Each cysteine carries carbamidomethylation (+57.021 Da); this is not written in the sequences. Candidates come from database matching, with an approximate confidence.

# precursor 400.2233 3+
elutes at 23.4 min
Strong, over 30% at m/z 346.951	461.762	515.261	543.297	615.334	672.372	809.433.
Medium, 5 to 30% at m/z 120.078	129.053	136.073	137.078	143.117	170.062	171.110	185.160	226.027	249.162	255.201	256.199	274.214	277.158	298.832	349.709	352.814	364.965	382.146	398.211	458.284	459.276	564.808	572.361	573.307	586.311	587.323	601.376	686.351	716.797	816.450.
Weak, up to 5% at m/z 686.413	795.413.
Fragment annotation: 573.307 (y6), 672.372 (y7), 809.433 (y8), 461.762 (y9(2+)), 543.297 (y10(2+)), 277.158 (b2), 249.162 (a2)
Interpretation: LYLHVGGNTPK
Conf.: 99%
Alternatives: none
Molecular formula: C55H87N15O15; Theoretical neutral mass: 1197.6506 Da; Error: -2.1 ppm; Bonds covered: 5 of 10; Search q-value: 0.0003; Species: Actinidia chinensis; Precursor neutral mass: 1197.648 Da

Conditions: organism=Actinidia chinensis. Recorded for this sample: material: extracellular vesicles from pollen; treatment: germinated pollen; medium: germination medium (10% sucrose, boric acid, calcium nitrate). Peptides were generated by digestion with trypsin. Recorded on TripleTOF 6600.